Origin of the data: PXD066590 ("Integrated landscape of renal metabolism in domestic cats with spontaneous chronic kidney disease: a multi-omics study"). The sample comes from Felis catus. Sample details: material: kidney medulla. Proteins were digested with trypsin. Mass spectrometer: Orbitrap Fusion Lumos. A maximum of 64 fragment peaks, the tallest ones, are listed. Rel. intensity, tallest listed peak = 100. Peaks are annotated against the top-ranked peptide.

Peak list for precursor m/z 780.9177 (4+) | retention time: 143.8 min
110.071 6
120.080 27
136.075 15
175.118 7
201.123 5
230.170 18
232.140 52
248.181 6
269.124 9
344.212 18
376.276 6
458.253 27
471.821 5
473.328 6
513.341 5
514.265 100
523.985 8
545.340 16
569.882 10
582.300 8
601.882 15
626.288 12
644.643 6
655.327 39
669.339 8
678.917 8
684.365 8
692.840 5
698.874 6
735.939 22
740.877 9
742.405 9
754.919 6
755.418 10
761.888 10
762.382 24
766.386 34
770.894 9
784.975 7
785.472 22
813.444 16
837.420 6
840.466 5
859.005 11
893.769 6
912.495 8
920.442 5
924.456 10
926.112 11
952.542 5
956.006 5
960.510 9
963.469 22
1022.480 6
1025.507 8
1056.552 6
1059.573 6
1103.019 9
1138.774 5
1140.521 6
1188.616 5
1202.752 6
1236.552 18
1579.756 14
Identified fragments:
175.12: y1
582.30: y4
669.34: y5
766.39: y6
837.42: y7
924.46: y8
1025.51: y9
1140.52: y10
471.82: b4^2
545.34: b5^2
1202.75: b6
601.88: b6^2
678.92: b8^2
735.94: b9^2
785.47: b10^2
859.01: b11^2
269.12: internal PGN
120.08: imm F
136.08: imm Y
230.17: intact tag
Suggested sequence: [TMT6plex]-K[TMT6plex]EILM[Oxidation]IPGNVFYTDTSAPSPYFR
Posterior probability: 0.99
Mass error: +0.3 ppm | Matched intensity: 31% | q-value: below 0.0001 | From protein: Aminotransferase class I/classII large domain-containing protein (AADAT, A0ABI7WUK7) | Location: 377-399 | Order not fixed by the main ion series: K1-L4, P7-G8, Y12-T13, P20-F22